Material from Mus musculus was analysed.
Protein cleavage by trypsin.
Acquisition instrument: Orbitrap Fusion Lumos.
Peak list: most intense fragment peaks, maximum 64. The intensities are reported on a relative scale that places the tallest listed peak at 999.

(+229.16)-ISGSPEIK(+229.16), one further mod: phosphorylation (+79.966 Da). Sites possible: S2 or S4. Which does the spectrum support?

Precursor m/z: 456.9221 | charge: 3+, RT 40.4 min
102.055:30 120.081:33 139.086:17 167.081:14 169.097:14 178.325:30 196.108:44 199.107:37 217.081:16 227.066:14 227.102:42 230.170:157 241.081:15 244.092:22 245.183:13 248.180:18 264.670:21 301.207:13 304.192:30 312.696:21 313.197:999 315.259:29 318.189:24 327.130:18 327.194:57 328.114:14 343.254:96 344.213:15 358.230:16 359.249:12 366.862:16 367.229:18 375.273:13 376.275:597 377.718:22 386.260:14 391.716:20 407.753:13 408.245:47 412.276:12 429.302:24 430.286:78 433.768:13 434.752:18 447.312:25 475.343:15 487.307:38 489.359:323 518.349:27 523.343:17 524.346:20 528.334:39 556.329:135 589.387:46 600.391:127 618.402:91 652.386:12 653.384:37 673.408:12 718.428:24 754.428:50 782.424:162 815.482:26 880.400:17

The modification must be on S4, not on S2, to fit b2 at 430.286 and b3 at 487.307. The site of modification is S4; the peptide is (+229.16)-ISGS(+79.97)PEIK(+229.16).

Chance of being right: 99%
Peak labels:
102.055	immonium E
199.107	int PE-CO
227.102	int PE
230.170	tag ion
245.183	y2 2+
315.259	a1
343.254	b1
358.230	y4 2+
359.249	y1-NH3
376.275	y1
412.276	b2-H2O
430.286	b2
487.307	b3
489.359	y2
556.329	b4-H3PO4
600.391	y3-H2O
618.402	y3
653.384	b5-H3PO4
782.424	b6-H3PO4
880.400	b6